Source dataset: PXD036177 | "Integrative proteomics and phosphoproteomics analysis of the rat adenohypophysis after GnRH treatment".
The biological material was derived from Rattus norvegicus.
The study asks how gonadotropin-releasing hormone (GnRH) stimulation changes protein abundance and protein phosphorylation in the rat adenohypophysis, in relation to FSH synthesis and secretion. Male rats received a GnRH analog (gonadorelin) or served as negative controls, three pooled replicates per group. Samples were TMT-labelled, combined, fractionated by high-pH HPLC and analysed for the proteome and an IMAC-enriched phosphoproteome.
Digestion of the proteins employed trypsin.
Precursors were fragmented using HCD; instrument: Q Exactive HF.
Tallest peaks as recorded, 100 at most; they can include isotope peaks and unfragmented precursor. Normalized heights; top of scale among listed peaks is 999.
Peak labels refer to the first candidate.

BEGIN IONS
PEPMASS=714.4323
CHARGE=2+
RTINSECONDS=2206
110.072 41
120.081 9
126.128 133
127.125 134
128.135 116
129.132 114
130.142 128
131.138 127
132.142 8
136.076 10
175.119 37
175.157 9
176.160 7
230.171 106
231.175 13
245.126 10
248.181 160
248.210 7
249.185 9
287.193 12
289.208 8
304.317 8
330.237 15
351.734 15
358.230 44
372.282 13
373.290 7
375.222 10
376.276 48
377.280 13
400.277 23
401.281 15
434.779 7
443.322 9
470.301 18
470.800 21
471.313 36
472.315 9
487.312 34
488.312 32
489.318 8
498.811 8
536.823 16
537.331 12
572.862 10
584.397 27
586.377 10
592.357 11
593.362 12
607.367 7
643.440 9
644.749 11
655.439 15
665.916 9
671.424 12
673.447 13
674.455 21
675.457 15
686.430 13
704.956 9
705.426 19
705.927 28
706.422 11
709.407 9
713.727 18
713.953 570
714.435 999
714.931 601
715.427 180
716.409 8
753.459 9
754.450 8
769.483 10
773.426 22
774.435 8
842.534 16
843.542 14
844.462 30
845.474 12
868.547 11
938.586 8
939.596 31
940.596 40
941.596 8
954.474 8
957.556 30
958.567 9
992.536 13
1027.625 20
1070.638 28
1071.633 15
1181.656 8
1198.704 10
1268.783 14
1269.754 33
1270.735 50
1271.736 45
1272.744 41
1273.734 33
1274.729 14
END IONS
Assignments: {"175.12": "y1+", "716.41": "y8+", "773.43": "y9+", "844.46": "y10+", "957.56": "y11+", "1070.64": "y12+", "358.23": "b1+", "471.31": "b2+", "584.40": "b3+", "655.44": "b4+", "769.48": "b6+", "868.55": "b7+", "939.60": "b8+", "245.13": "y2-NH3+", "330.24": "a1+", "443.32": "a2+", "705.43": "parent-H2O++", "705.93": "parent-NH3++", "714.44": "parent++", "230.17": "intact tag", "126.13": "reporter", "127.13": "reporter", "128.14": "reporter", "129.13": "reporter", "130.14": "reporter", "131.14": "reporter", "132.14": "reporter iso1", "231.18": "intact tag iso1", "472.32": "b2+ iso1", "714.93": "parent++ iso1", "715.43": "parent++ iso2", "774.44": "y9+ iso1", "958.57": "y11+ iso1", "1071.63": "y12+ iso1"}
Sequence: [TMT6plex]-QLLAGGVAGAVSR
How sure: 99%
Molecular formula: C59[13C]4H111N18[15N]O18
Intensity explained: 64%
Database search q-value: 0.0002